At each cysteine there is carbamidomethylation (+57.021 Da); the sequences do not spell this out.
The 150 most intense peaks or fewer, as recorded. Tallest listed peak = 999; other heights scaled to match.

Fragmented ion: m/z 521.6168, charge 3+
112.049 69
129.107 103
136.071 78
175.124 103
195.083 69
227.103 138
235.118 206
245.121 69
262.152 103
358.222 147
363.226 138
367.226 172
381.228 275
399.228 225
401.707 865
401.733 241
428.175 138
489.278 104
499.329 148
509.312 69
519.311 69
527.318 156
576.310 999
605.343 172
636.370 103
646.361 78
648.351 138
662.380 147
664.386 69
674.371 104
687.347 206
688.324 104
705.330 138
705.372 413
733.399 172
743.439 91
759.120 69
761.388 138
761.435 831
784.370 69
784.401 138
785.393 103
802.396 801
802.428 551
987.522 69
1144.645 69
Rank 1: PHKIEGVPESNISR (0.99)
Formula: C67H111N21O22 | Precursor error: +4.7 ppm | Matched intensity: 55% | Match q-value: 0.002 | Protein match: Periplasmic oligopeptide-binding protein OppA (oppA, P23843) | Taxon: Escherichia coli | Termini: one end was not made by the enzyme | Order taken from the database: K3-E5, G6-V7, P8-E9, N11-I12, S13-R14
Marked peaks: 576.310 y5; 401.707 y7 2+; 761.435 b7; 802.396 y7; 235.118 b2; 687.347 y6-H2O; 605.343 b5; 733.399 y13 2+; 227.103 int. PE; 428.175 int. PESN; 784.401 y7-H2O; 489.278 y4; 688.324 y6-NH3; 262.152 y2; 785.393 y7-NH3; 245.121 y2-NH3; 987.522 b9

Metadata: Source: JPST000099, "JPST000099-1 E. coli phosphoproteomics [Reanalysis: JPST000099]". organism=Escherichia coli. Sample conditions: extract: phosphopeptide enrichment. The digest was prepared with trypsin. Instrument = TripleTOF 5600.